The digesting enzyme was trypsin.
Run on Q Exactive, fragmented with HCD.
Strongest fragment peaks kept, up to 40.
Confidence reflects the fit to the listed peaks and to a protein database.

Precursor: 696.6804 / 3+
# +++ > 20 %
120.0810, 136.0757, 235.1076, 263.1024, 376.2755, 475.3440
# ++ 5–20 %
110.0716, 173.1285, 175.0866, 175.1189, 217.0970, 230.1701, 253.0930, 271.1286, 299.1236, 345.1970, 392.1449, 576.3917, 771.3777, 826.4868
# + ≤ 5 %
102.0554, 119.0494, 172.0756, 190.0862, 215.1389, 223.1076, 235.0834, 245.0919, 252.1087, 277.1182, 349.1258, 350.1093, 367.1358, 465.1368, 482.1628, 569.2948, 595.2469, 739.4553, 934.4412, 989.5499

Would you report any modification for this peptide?
Yes, this peptide carries a TMT 6/10/11-plex tag on K15.

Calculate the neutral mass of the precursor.
Applying (m/z − 1.00728) × 3 yields 2087.019 Da.

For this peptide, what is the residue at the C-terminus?
Lysine, symbol K.

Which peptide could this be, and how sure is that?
{"DFEIIDNHDYSYTVK(+229.16)": "90%"}

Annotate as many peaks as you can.
376.28 [y1], 475.34 [y2], 576.39 [y3], 739.46 [y4], 826.49 [y5], 989.55 [y6], 263.10 [b2], 392.14 [b3], 245.09 [b2-H2O], 235.11 [a2], 252.11 [internal NH], 253.09 [internal HD], 277.12 [internal FE], 367.14 [internal DNH], 482.16 [internal DNHD], 102.06 [imm E], 110.07 [imm H], 120.08 [imm F], 136.08 [imm Y], 230.17 [cleaved tag]

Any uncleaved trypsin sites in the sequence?
Missed cleavages: none.

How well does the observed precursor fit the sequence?
The m/z calculates to 696.6756, so the error is +6.9 ppm.